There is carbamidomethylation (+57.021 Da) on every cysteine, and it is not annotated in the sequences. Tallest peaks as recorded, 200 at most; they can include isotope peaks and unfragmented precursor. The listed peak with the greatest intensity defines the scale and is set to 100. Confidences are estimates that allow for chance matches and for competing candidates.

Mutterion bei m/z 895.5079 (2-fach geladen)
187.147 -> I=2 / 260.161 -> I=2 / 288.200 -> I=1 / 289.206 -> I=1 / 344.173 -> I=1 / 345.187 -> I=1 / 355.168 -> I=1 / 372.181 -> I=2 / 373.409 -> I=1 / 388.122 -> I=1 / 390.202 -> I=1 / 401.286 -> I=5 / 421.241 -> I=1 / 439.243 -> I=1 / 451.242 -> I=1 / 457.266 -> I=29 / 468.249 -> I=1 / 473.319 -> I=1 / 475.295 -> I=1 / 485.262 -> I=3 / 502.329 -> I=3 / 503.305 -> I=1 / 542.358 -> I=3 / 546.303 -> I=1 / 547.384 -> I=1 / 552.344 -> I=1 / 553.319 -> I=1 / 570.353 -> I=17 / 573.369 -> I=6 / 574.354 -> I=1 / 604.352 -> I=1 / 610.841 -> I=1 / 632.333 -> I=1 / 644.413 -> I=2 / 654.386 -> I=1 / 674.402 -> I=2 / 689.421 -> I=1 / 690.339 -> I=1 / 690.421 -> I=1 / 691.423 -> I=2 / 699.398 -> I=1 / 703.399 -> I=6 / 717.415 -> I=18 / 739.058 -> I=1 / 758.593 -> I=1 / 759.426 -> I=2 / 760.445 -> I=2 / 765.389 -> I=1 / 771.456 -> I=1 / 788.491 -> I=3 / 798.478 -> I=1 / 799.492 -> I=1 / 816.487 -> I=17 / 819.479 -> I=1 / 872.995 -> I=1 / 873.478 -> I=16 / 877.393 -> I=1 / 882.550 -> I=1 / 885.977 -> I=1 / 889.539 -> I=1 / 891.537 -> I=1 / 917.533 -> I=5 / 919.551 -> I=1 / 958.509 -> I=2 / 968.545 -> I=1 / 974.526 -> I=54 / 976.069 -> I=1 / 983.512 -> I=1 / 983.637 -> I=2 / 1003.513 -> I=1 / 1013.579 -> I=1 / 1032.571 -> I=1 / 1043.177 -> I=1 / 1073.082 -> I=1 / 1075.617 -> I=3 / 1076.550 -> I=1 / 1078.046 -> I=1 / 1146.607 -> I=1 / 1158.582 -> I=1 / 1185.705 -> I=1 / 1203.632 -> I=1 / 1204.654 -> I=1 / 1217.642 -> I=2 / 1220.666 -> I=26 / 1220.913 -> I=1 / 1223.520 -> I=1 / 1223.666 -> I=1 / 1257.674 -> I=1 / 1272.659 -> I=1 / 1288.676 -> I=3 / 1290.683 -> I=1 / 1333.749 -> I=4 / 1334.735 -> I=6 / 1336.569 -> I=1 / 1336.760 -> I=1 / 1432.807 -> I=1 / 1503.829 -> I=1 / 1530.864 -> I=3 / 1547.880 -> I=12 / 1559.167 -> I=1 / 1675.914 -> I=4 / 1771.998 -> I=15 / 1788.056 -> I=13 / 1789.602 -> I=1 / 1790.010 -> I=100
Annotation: 288.200 y2, 401.286 y3, 502.329 y4, 573.369 y5, 644.413 y6, 873.478 y8, 974.526 y9, 1220.666 y11, 610.841 y11(2+), 1333.749 y12, 1547.880 y13, 457.266 b3, 570.353 b4, 717.415 b5, 816.487 b6, 917.533 b7, 1146.607 b9, 1217.642 b10, 1288.676 b11, 1203.632 y11-17, 1530.864 y13-17, 552.344 b4-18, 553.319 b4-17, 798.478 b6-18, 542.358 a4, 689.421 a5, 788.491 a6, 889.539 a7, 1790.010 p, 475.295 internal-K(+86.04)LF
Likeliest peptide: LEK(+86.04)LFVTNDAATILR
Reliability: fairly confident
Modifications: hydroxyisobutyrylation on K3
Formula: C81H136N20O25
Monoisotopic mass: 1788.9985 Da
Matched intensity: 73%
Backbone bonds with an ion: 11 of 14
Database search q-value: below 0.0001
Measured neutral mass: 1789.001 Da
Residues the ladder does not order: L1-E2, N8-D9, L14-R15

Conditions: organism=Mus musculus. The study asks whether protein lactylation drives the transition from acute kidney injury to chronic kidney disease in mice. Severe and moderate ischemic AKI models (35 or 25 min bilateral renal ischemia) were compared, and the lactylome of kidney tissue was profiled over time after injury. Recorded for this sample: material: kidney. Proteolysis: trypsin. These spectra were measured on timsTOF Pro. The software merged each recognised isotope cluster into one peak at charge 1.